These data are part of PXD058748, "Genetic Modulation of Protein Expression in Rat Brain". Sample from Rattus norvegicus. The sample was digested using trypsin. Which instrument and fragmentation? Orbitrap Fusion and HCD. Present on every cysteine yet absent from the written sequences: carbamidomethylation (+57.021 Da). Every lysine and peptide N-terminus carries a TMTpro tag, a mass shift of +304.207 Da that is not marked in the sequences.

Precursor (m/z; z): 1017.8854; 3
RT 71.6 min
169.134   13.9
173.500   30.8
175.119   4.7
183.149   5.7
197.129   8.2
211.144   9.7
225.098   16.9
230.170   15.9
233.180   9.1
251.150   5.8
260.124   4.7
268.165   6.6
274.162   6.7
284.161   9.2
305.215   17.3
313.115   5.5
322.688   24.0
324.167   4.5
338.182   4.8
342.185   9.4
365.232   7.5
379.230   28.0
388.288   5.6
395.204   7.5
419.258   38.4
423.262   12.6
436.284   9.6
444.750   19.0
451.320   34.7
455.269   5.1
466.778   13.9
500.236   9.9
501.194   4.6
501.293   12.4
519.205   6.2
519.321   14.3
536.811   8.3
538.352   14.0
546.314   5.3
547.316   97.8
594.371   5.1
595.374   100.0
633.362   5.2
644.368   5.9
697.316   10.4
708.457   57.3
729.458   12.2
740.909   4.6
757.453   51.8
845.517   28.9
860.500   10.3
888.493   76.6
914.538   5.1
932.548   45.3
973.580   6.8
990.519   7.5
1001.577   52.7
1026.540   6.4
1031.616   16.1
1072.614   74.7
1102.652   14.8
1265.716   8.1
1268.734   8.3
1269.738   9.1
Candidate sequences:
  NQPLMIAPVSTDNTYAVSHLGSK, 99%
Formula: C122[13C]14H221N31[15N]4O41S; Calculated monoisotopic mass: 3050.6356 Da; Explained intensity: 81%; Bond coverage: 18 of 22; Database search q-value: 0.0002; Protein match: Protein piccolo (Pclo, Q9JKS6); Location: 3929-3951; Taxon: Rattus norvegicus; Order taken from the database: P8-V9, S10-D12, N13-T14
Peaks accounted for: y1 = 451.320; y2 = 538.352; y3 = 595.374; y4 = 708.457; y5 = 845.517; y5++ = 423.262; y6 = 932.548; y6++ = 466.778; y7 = 1031.616; y8 = 1102.652; y9 = 1265.716; y9++ = 633.362; y11++ = 740.909; y16++ = 990.519; b1 = 419.258; b2 = 547.316; b3 = 644.368; b4 = 757.453; b5 = 888.493; b6 = 1001.577; b7 = 1072.614; b9 = 1268.734; y6-H2O = 914.538; a2 = 519.321; a4 = 729.458; a5 = 860.500; a6 = 973.580; int. PV-CO = 169.134; int. PL-CO = 183.149; int. PV = 197.129; int. PL = 211.144; int. SH = 225.098; int. HL = 251.150; int. APV = 268.165; int. PVS = 284.161; int. VSH = 324.167; int. SHL = 338.182; int. PLM = 342.185; int. AVSH = 395.204; int. PLMI = 455.269; int. PVSTD = 500.236; whole tag = 305.215; b9 13C = 1269.738